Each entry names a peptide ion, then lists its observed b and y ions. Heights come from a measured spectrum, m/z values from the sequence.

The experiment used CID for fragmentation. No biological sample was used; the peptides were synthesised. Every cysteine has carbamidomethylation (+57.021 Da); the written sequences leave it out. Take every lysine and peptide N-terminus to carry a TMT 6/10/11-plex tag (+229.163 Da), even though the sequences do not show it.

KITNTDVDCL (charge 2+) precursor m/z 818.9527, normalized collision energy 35
292.133 (20) "y2"
508.829 (30) "b5++"
566.342 (679) "b6++"
587.428 (50) "b1"
615.877 (170) "b7++"
673.390 (999) "b8++"
700.512 (30) "b2"
753.405 (330) "b9++"
801.560 (40) "b3"
915.603 (30) "b4"
1016.650 (20) "b5"
1131.677 (60) "b6"
1230.746 (60) "b7"
1345.773 (50) "b8"

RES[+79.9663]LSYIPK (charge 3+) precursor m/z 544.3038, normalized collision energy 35
237.168 (30) "y2++"
258.161 (10) "b2++"
293.710 (10) "y3++"
341.660 (30) "b3++"
376.276 (60) "y1"
398.202 (10) "b4++"
441.718 (70) "b5++"
473.328 (999) "y2"
475.300 (30) "y6++"
515.314 (180) "b2"
523.250 (130) "b6++"
579.792 (699) "b7++"
586.413 (130) "y3"
628.318 (10) "b8++"
682.312 (10) "b3"
749.476 (100) "y4"
836.508 (50) "y5"
949.592 (10) "y6"

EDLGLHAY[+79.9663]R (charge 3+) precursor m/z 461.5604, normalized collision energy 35
175.119 (50) "y1"
209.578 (20) "y2++"
313.626 (679) "y4++"
359.213 (40) "b1"
370.168 (100) "y5++"
398.679 (130) "y6++"
418.149 (170) "y2"
447.748 (280) "b6++"
455.221 (969) "y7++"
474.240 (999) "b2"
483.266 (20) "b7++"
489.186 (519) "y3"
512.734 (10) "y8++"
587.324 (30) "b3"
604.781 (40) "b8++"
626.245 (210) "y4"
644.345 (220) "b4"
739.329 (10) "y5"
757.429 (380) "b5"